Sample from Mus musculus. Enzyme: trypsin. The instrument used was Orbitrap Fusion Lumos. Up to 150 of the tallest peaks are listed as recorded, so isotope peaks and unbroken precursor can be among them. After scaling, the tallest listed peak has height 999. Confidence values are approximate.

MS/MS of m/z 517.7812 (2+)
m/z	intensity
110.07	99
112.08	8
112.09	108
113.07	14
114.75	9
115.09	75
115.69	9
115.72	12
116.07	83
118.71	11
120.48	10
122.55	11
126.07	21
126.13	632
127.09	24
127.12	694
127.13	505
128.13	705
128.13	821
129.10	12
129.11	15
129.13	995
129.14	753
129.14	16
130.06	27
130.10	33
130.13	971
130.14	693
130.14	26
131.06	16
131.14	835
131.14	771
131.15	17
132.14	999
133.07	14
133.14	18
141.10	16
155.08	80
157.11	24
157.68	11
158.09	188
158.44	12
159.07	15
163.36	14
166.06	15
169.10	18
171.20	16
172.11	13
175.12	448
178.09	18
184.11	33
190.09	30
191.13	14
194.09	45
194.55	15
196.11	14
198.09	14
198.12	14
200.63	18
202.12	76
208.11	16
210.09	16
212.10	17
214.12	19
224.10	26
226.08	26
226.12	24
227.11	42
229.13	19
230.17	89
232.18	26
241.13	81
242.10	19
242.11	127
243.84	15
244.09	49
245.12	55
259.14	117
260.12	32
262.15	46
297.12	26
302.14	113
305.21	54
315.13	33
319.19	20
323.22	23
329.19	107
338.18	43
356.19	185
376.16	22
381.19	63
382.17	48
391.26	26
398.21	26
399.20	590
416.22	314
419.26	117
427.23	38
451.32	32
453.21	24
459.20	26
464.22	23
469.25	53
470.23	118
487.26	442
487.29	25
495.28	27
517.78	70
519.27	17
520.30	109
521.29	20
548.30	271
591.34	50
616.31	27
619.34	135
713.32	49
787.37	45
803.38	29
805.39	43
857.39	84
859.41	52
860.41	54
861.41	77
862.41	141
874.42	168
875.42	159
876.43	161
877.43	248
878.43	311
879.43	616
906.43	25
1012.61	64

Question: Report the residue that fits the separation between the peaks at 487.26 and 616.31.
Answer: Here the gap is 129.05, a match for glutamate (E) with its residue mass of 129.04.

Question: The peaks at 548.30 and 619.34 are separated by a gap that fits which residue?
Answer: The peaks are 71.04 apart, matching alanine (A) with residue mass 71.04.

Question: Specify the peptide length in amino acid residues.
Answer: The peptide is 7 residues long.

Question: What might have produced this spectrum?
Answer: [TMTpro]-NEAPGSR [95%]

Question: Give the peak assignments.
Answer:
y1	175.12
y2	262.15
y4	416.22
y5	487.26
y6	616.31
b1	419.26
b2	548.30
b3	619.34
y1-H2O	157.11
y1-NH3	158.09
y2-NH3	245.12
y3-NH3	302.14
y4-H2O	398.21
y4-NH3	399.20
y5-H2O	469.25
y5-NH3	470.23
a1	391.26
a2	520.30
a3	591.34
p++	517.78
internal-PG-CO	127.09
internal-AP-CO	141.10
internal-PG	155.08
internal-AP	169.10
internal-PGS-H2O	224.10
internal-APG	226.12
internal-PGS	242.11
imm(R-NH3)	112.09
imm(R)	129.11
tag ion	305.21
reporter	126.13
reporter	127.12
reporter	127.13
reporter	128.13
reporter	128.13
reporter	129.13
reporter	129.14
reporter	129.14
reporter	130.13
reporter	130.14
reporter	130.14
reporter	131.14
reporter	131.14
reporter	131.15
reporter	132.14
reporter	133.14

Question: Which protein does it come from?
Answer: Golgi membrane protein 1 (Golm1, Q91XA2), residues 182 to 188.

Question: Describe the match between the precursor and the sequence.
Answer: We calculate m/z 517.7811, so the error is +0.1 ppm.

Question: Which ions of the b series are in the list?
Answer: b1, b2 and b3.

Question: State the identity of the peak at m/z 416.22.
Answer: At m/z 416.22 the ion is y4, which denotes the last 4 residues (PGSR), charge 1+.